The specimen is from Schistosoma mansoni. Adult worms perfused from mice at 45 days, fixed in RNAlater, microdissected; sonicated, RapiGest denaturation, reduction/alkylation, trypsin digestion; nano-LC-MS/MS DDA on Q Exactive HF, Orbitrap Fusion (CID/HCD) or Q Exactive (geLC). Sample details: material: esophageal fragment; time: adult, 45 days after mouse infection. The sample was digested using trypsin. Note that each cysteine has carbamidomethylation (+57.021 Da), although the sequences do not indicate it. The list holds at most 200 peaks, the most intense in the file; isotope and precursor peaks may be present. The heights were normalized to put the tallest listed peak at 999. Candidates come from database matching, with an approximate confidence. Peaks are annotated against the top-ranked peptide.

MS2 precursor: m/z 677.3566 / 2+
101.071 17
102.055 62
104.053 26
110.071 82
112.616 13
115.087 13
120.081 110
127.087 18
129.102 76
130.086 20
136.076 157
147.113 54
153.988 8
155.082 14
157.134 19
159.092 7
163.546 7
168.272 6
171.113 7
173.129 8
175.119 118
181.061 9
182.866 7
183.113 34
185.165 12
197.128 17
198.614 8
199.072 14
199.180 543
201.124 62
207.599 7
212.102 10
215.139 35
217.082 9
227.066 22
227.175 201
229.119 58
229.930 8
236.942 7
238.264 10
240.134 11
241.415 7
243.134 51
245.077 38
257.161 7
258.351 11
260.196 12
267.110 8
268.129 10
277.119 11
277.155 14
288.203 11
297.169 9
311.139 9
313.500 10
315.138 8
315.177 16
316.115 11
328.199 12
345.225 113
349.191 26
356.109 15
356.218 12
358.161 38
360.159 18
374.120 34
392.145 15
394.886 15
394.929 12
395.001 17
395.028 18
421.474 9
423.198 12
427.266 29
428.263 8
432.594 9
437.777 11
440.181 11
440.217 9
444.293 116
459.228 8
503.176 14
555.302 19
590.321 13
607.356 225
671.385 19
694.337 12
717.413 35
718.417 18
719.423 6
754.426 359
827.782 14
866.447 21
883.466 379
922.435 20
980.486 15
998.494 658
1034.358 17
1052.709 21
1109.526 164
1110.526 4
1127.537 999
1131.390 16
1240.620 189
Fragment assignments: E immonium (102.055), F immonium (120.081), Y immonium (136.076), int(GL) (171.113), y1 (175.119), a2 (199.180), int(LE-CO) (215.139), int(ED-CO) (217.082), int(ED-H2O) (227.066), b2 (227.175), int(LE) (243.134), int(ED) (245.077), int(EF) (277.119), y2 (288.203), int(FY) (311.139), y3-NH3 (328.199), y3 (345.225), int(EDE-H2O) (356.109), b3 (356.218), int(LED) (358.161), int(EDE) (374.120), int(DEF) (392.145), y4-NH3 (427.266), int(EFY) (440.181), y4 (444.293), y5 (607.356), y6 (754.426), y7-NH3 (866.447), y7 (883.466), y8-H2O (980.486), y8 (998.494), y9-H2O (1109.526), y9-H2O isotope (1110.526), y9 (1127.537), y10 (1240.620)
Assignment: LLEDEFYVGLR
Match confidence: near certain, 99%
Error: +0.8 ppm
Bond coverage: 10 of 10
Organism: Schistosoma mansoni
Order taken from the database: none